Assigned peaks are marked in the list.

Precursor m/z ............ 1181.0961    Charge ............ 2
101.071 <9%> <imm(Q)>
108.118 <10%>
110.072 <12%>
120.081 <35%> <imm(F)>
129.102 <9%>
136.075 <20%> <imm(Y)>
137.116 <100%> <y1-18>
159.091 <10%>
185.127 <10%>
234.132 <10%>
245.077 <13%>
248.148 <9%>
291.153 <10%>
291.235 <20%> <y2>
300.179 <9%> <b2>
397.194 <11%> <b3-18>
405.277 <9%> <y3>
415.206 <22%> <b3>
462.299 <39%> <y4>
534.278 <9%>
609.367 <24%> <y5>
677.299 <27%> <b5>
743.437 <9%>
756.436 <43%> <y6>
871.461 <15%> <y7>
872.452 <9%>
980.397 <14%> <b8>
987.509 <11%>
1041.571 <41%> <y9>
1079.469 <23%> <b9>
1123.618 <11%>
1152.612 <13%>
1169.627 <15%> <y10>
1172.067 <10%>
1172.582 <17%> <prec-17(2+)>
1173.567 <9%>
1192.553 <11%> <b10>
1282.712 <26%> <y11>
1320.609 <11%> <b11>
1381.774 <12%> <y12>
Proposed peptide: K[+8.0142]YDFDSSEVLQGLDFFGNK[+8.0142]K[+8.0142]
ID confidence: 0.99
Not ruled out: nothing close
Modifications: a heavy SILAC label on K1, a heavy SILAC label on K19 and a heavy SILAC label on K20
Calculated monoisotopic mass: 2360.1751 Da
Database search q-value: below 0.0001
From protein: Probable ATP-dependent RNA helicase DDX52 (DDX52, Q9Y2R4)
Measured neutral mass: 2360.178 Da
Order not fixed by the main ion series: K1-Y2, F4-D5, S6-E8, G12-L13

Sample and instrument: The sample was obtained from Homo sapiens. Sample details: strain: HEK293T; material: nuclear extract pull-down; extract: mononucleosome pull-down, in-gel digest; bait: H2AK119ub1 mononucleosome and unmodified H2A mononucleosome mixed. Digestion of the proteins employed trypsin. Fragmentation by HCD; spectra measured on Q Exactive.